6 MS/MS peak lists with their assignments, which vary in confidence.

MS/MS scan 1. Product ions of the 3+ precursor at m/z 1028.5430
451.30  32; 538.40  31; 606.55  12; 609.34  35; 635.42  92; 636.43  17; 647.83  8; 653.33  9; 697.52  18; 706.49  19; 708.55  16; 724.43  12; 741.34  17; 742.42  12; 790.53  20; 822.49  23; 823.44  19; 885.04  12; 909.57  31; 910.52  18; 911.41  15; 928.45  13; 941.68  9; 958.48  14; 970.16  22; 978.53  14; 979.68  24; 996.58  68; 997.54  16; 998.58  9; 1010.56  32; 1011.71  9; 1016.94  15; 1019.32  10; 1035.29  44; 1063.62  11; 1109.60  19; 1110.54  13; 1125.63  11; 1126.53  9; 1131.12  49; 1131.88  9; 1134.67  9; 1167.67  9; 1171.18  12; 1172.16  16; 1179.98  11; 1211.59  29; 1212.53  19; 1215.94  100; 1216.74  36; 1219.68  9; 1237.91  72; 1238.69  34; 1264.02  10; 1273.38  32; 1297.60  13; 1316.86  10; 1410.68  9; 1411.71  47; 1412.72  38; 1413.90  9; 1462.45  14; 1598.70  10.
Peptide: [TMTpro]-M[Oxidation]SGDLSSNVTVSVTSSTISSNVASK[TMTpro] isolated at M+1
Conf.: 90%
Lower-ranked matches: -
PTMs: a TMTpro tag on the N-terminus, oxidation on M1 and a TMTpro tag on K25
Calculated monoisotopic mass: 3081.5997 Da
Order not fixed by the main ion series: M1-V9, T10-V11, S12-S15, S16-T17
Ions assigned:
451.30  32 <y1>; 538.40  31 <y2>; 606.55  12 <unknown>; 609.34  35 <y3>; 635.42  92 <unknown>; 636.43  17 <unknown>; 647.83  8 <unknown>; 653.33  9 <unknown>; 697.52  18 <unknown>; 706.49  19 <unknown>; 708.55  16 <y4>; 724.43  12 <unknown>; 741.34  17 <unknown>; 742.42  12 <unknown>; 790.53  20 <b13-H2O 2+>; 822.49  23 <y5>; 823.44  19 <unknown>; 885.04  12 <unknown>; 909.57  31 <y6>; 910.52  18 <y6 13C>; 911.41  15 <unknown>; 928.45  13 <unknown>; 941.68  9 <unknown>; 958.48  14 <unknown>; 970.16  22 <unknown>; 978.53  14 <y7-H2O or b17-H2O 2+>; 979.68  24 <unknown>; 996.58  68 <y7>; 997.54  16 <y7 13C>; 998.58  9 <unknown>; 1010.56  32 <unknown>; 1011.71  9 <unknown>; 1016.94  15 <unknown>; 1019.32  10 <unknown>; 1035.29  44 <b18-H2O 2+>; 1063.62  11 <unknown>; 1109.60  19 <y8>; 1110.54  13 <y8 13C>; 1125.63  11 <unknown>; 1126.53  9 <unknown>; 1131.12  49 <b20 2+>; 1131.88  9 <unknown>; 1134.67  9 <unknown>; 1167.67  9 <unknown>; 1171.18  12 <unknown>; 1172.16  16 <unknown>; 1179.98  11 <unknown>; 1211.59  29 <b9>; 1212.53  19 <b9 13C>; 1215.94  100 <unknown>; 1216.74  36 <unknown>; 1219.68  9 <unknown>; 1237.91  72 <b22 2+>; 1238.69  34 <unknown>; 1264.02  10 <unknown>; 1273.38  32 <b23 2+>; 1297.60  13 <y10>; 1316.86  10 <b24 2+>; 1410.68  9 <unknown>; 1411.71  47 <b11>; 1412.72  38 <b11 13C>; 1413.90  9 <unknown>; 1462.45  14 <unknown>; 1598.70  10 <unknown>.

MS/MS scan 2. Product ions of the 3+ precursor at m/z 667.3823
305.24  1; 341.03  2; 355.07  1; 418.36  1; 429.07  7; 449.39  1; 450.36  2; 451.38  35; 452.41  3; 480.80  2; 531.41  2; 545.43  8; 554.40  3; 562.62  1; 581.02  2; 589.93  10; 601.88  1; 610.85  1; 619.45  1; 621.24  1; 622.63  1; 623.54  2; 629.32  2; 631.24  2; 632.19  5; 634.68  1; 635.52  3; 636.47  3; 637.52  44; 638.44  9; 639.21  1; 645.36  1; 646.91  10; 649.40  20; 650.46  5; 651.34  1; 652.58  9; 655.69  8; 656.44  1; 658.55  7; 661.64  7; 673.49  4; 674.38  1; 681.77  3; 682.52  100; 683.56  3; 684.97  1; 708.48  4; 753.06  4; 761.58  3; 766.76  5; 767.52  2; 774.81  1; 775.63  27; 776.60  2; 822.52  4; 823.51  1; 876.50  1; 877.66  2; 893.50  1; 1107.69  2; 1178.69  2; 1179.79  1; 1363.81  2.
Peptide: [TMTpro]-LLTSGTTEANAWK[TMTpro]
Conf.: 99%
Lower-ranked matches: -
PTMs: a TMTpro tag on the N-terminus and a TMTpro tag on K13
Calculated monoisotopic mass: 1999.1235 Da
Order not fixed by the main ion series: L1-L2, T3-T6, T7-E8
Ions assigned:
305.24  1 <unknown>; 341.03  2 <unknown>; 355.07  1 <unknown>; 418.36  1 <unknown>; 429.07  7 <unknown>; 449.39  1 <unknown>; 450.36  2 <unknown>; 451.38  35 <y1>; 452.41  3 <y1 13C>; 480.80  2 <b7-H2O 2+>; 531.41  2 <b2>; 545.43  8 <b8-H2O 2+>; 554.40  3 <b8 2+>; 562.62  1 <unknown>; 581.02  2 <b9-H2O 2+>; 589.93  10 <b9 2+>; 601.88  1 <unknown>; 610.85  1 <unknown>; 619.45  1 <unknown>; 621.24  1 <unknown>; 622.63  1 <unknown>; 623.54  2 <unknown>; 629.32  2 <unknown>; 631.24  2 <unknown>; 632.19  5 <unknown>; 634.68  1 <unknown>; 635.52  3 <unknown>; 636.47  3 <unknown>; 637.52  44 <y2>; 638.44  9 <y2 13C>; 639.21  1 <unknown>; 645.36  1 <unknown>; 646.91  10 <b10 2+>; 649.40  20 <unknown>; 650.46  5 <unknown>; 651.34  1 <unknown>; 652.58  9 <unknown>; 655.69  8 <unknown>; 656.44  1 <unknown>; 658.55  7 <unknown>; 661.64  7 <p-H2O 3+>; 673.49  4 <b11-H2O 2+>; 674.38  1 <unknown>; 681.77  3 <unknown>; 682.52  100 <b11 2+>; 683.56  3 <unknown>; 684.97  1 <unknown>; 708.48  4 <y3>; 753.06  4 <unknown>; 761.58  3 <unknown>; 766.76  5 <unknown>; 767.52  2 <unknown>; 774.81  1 <unknown>; 775.63  27 <b12 2+>; 776.60  2 <unknown>; 822.52  4 <y4>; 823.51  1 <y4 13C>; 876.50  1 <unknown>; 877.66  2 <b6>; 893.50  1 <unknown>; 1107.69  2 <b8>; 1178.69  2 <b9>; 1179.79  1 <b9 13C>; 1363.81  2 <b11>.

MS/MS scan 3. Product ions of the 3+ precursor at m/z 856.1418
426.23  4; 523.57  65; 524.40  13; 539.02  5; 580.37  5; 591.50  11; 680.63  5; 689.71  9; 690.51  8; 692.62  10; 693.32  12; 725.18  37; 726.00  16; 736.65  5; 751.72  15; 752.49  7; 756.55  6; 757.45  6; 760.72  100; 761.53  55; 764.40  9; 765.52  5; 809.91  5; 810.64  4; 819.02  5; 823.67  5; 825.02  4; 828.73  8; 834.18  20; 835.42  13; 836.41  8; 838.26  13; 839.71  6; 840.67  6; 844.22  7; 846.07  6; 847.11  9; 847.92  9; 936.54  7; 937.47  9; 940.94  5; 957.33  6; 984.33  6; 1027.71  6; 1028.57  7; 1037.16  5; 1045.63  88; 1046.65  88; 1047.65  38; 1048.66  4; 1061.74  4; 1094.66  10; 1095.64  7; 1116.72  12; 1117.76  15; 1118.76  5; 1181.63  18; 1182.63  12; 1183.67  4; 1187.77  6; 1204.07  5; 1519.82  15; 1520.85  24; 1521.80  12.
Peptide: [TMTpro]-SDSAVATSASPVAAPPATVEK[TMTpro] isolated at M+2
Conf.: 99%
Lower-ranked matches: -
PTMs: a TMTpro tag on the N-terminus and a TMTpro tag on K21
Calculated monoisotopic mass: 2563.3990 Da
Order not fixed by the main ion series: S1-V5, A6-T7, S8-A9, P11-V12, P15-V19, E20-K21
Ions assigned:
426.23  4 <unknown>; 523.57  65 <y7 2+>; 524.40  13 <unknown>; 539.02  5 <unknown>; 580.37  5 <y2>; 591.50  11 <b10 2+>; 680.63  5 <unknown>; 689.71  9 <b12 2+>; 690.51  8 <unknown>; 692.62  10 <y11 2+>; 693.32  12 <unknown>; 725.18  37 <b13 2+>; 726.00  16 <unknown>; 736.65  5 <unknown>; 751.72  15 <b14-H2O 2+>; 752.49  7 <unknown>; 756.55  6 <unknown>; 757.45  6 <unknown>; 760.72  100 <b14 2+>; 761.53  55 <unknown>; 764.40  9 <b5>; 765.52  5 <b5 13C>; 809.91  5 <unknown>; 810.64  4 <unknown>; 819.02  5 <unknown>; 823.67  5 <unknown>; 825.02  4 <unknown>; 828.73  8 <unknown>; 834.18  20 <unknown>; 835.42  13 <unknown>; 836.41  8 <unknown>; 838.26  13 <unknown>; 839.71  6 <unknown>; 840.67  6 <unknown>; 844.22  7 <unknown>; 846.07  6 <unknown>; 847.11  9 <unknown>; 847.92  9 <unknown>; 936.54  7 <b7>; 937.47  9 <unknown>; 940.94  5 <unknown>; 957.33  6 <unknown>; 984.33  6 <unknown>; 1027.71  6 <y7-H2O>; 1028.57  7 <y7-NH3>; 1037.16  5 <unknown>; 1045.63  88 <y7>; 1046.65  88 <unknown>; 1047.65  38 <unknown>; 1048.66  4 <unknown>; 1061.74  4 <unknown>; 1094.66  10 <b9>; 1095.64  7 <b9 13C>; 1116.72  12 <y8>; 1117.76  15 <unknown>; 1118.76  5 <unknown>; 1181.63  18 <b10>; 1182.63  12 <b10 13C>; 1183.67  4 <unknown>; 1187.77  6 <y9>; 1204.07  5 <unknown>; 1519.82  15 <b14>; 1520.85  24 <unknown>; 1521.80  12 <unknown>.

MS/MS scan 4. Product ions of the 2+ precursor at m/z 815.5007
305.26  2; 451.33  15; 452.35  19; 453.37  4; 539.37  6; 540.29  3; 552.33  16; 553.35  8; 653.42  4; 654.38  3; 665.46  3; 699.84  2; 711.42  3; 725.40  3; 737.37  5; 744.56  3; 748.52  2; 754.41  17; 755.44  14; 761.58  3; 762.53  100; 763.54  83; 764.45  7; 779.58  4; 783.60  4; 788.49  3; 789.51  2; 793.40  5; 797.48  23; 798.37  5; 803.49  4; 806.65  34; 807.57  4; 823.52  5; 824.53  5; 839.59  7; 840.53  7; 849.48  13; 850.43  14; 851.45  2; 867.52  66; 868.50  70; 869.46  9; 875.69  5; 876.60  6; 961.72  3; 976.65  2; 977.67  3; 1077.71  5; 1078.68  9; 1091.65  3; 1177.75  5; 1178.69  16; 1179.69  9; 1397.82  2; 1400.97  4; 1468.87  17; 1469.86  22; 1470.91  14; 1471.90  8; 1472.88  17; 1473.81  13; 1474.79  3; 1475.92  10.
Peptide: [TMTpro]-FSNTIPITK[TMTpro] isolated at M+1
Conf.: 98%
Lower-ranked matches: -
PTMs: a TMTpro tag on the N-terminus and a TMTpro tag on K9
Calculated monoisotopic mass: 1627.9794 Da
Order not fixed by the main ion series: none
Ions assigned:
305.26  2 <unknown>; 451.33  15 <y1>; 452.35  19 <b1>; 453.37  4 <b1 13C>; 539.37  6 <b2>; 540.29  3 <unknown>; 552.33  16 <y2>; 553.35  8 <y2 13C>; 653.42  4 <b3>; 654.38  3 <unknown>; 665.46  3 <y3>; 699.84  2 <unknown>; 711.42  3 <unknown>; 725.40  3 <unknown>; 737.37  5 <b4-NH3>; 744.56  3 <y4-H2O>; 748.52  2 <unknown>; 754.41  17 <b4>; 755.44  14 <unknown>; 761.58  3 <unknown>; 762.53  100 <y4>; 763.54  83 <unknown>; 764.45  7 <unknown>; 779.58  4 <unknown>; 783.60  4 <unknown>; 788.49  3 <unknown>; 789.51  2 <unknown>; 793.40  5 <unknown>; 797.48  23 <unknown>; 798.37  5 <unknown>; 803.49  4 <unknown>; 806.65  34 <unknown>; 807.57  4 <unknown>; 823.52  5 <unknown>; 824.53  5 <unknown>; 839.59  7 <a5>; 840.53  7 <unknown>; 849.48  13 <b5-H2O>; 850.43  14 <b5-NH3>; 851.45  2 <b5-NH3 13C>; 867.52  66 <b5>; 868.50  70 <unknown>; 869.46  9 <unknown>; 875.69  5 <y5>; 876.60  6 <unknown>; 961.72  3 <unknown>; 976.65  2 <y6>; 977.67  3 <unknown>; 1077.71  5 <b7>; 1078.68  9 <unknown>; 1091.65  3 <unknown>; 1177.75  5 <y8>; 1178.69  16 <b8>; 1179.69  9 <b8 13C>; 1397.82  2 <unknown>; 1400.97  4 <unknown>; 1468.87  17 <unknown>; 1469.86  22 <unknown>; 1470.91  14 <unknown>; 1471.90  8 <unknown>; 1472.88  17 <unknown>; 1473.81  13 <unknown>; 1474.79  3 <unknown>; 1475.92  10 <unknown>.

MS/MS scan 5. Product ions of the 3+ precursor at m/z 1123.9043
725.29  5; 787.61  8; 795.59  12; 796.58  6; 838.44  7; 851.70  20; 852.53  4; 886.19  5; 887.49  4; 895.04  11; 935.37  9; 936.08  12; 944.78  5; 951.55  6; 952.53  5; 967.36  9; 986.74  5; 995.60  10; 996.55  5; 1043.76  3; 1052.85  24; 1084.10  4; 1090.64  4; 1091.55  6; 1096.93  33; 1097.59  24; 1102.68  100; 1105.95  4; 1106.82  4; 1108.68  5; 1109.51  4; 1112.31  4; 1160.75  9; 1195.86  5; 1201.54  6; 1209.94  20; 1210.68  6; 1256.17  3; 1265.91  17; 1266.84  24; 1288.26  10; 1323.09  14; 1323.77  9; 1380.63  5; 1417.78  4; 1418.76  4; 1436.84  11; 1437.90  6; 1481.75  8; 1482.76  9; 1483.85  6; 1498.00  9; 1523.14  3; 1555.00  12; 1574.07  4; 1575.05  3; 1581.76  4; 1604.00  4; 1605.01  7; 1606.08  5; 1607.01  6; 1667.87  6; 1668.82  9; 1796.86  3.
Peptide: [TMTpro]-VLYDAEISQIHQ[Deamidated]SVTDTNVILSM[Oxidation]DNSR
Conf.: 30%
Lower-ranked matches: [TMTpro]-VLYDAEISQIHQSVTDTN[Deamidated]VILSM[Oxidation]DNSR 25%
Positional isomers that this scan does not fully resolve.
Ions assigned for the leading candidate:
725.29  5 <y6>; 787.61  8 <b11 2+>; 795.59  12 <b4>; 796.58  6 <b4 13C>; 838.44  7 <y7>; 851.70  20 <unknown>; 852.53  4 <unknown>; 886.19  5 <unknown>; 887.49  4 <unknown>; 895.04  11 <unknown>; 935.37  9 <unknown>; 936.08  12 <b14-H2O 2+>; 944.78  5 <unknown>; 951.55  6 <y8>; 952.53  5 <unknown>; 967.36  9 <y17 2+>; 986.74  5 <unknown>; 995.60  10 <b6 or b15 2+>; 996.55  5 <unknown>; 1043.76  3 <unknown>; 1052.85  24 <b16 2+>; 1084.10  4 <unknown>; 1090.64  4 <b7-H2O>; 1091.55  6 <unknown>; 1096.93  33 <unknown>; 1097.59  24 <unknown>; 1102.68  100 <unknown>; 1105.95  4 <unknown>; 1106.82  4 <unknown>; 1108.68  5 <b7>; 1109.51  4 <b7 13C>; 1112.31  4 <unknown>; 1160.75  9 <b18 2+>; 1195.86  5 <unknown>; 1201.54  6 <unknown>; 1209.94  20 <b19 2+>; 1210.68  6 <unknown>; 1256.17  3 <unknown>; 1265.91  17 <unknown>; 1266.84  24 <b20 2+>; 1288.26  10 <y23 2+>; 1323.09  14 <b21 2+>; 1323.77  9 <b9>; 1380.63  5 <y12>; 1417.78  4 <unknown>; 1418.76  4 <unknown>; 1436.84  11 <b10>; 1437.90  6 <b10 13C>; 1481.75  8 <y13>; 1482.76  9 <y13 13C>; 1483.85  6 <unknown>; 1498.00  9 <b24 2+>; 1523.14  3 <unknown>; 1555.00  12 <b25 2+>; 1574.07  4 <unknown>; 1575.05  3 <unknown>; 1581.76  4 <unknown>; 1604.00  4 <unknown>; 1605.01  7 <unknown>; 1606.08  5 <unknown>; 1607.01  6 <unknown>; 1667.87  6 <y15>; 1668.82  9 <unknown>; 1796.86  3 <y16>.

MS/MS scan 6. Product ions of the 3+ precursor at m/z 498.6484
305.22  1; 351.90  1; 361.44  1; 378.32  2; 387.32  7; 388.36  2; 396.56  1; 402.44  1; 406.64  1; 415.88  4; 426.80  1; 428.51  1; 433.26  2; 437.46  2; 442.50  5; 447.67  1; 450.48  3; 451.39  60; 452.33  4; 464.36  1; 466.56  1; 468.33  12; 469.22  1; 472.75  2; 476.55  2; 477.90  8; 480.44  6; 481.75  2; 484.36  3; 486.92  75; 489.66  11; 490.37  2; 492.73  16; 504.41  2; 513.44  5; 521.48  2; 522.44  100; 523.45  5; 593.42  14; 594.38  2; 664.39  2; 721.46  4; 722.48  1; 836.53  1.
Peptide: [TMTpro]-KPATAGAAAK[TMTpro]
Conf.: 60%
Lower-ranked matches: K[TMTpro]PATAGAAAK[TMTpro] 35%
Positional isomers that this scan does not fully resolve.
Ions assigned for the leading candidate:
305.22  1 <unknown>; 351.90  1 <unknown>; 361.44  1 <unknown>; 378.32  2 <b5-H2O 2+>; 387.32  7 <b5 2+>; 388.36  2 <unknown>; 396.56  1 <unknown>; 402.44  1 <unknown>; 406.64  1 <unknown>; 415.88  4 <b6 2+>; 426.80  1 <unknown>; 428.51  1 <unknown>; 433.26  2 <unknown>; 437.46  2 <unknown>; 442.50  5 <unknown>; 447.67  1 <unknown>; 450.48  3 <unknown>; 451.39  60 <y1>; 452.33  4 <y1 13C>; 464.36  1 <unknown>; 466.56  1 <unknown>; 468.33  12 <unknown>; 469.22  1 <unknown>; 472.75  2 <unknown>; 476.55  2 <unknown>; 477.90  8 <b8-H2O 2+>; 480.44  6 <unknown>; 481.75  2 <unknown>; 484.36  3 <unknown>; 486.92  75 <b8 2+>; 489.66  11 <unknown>; 490.37  2 <unknown>; 492.73  16 <p-H2O 3+>; 504.41  2 <unknown>; 513.44  5 <unknown>; 521.48  2 <unknown>; 522.44  100 <y2 or b9 2+>; 523.45  5 <unknown>; 593.42  14 <y3>; 594.38  2 <y3 13C>; 664.39  2 <y4>; 721.46  4 <y5>; 722.48  1 <y5 13C>; 836.53  1 <unknown>.

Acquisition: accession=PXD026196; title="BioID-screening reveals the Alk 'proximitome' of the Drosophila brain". organism=Drosophila melanogaster. Experimental condition: material: larval brain; extract: streptavidin pull-down of biotinylated proteins. Enzymatic digestion was performed using trypsin. Recorded with CID fragmentation (instrument: Orbitrap Fusion Lumos). Fragments were measured at unit resolution, so match them within 0.5 m/z.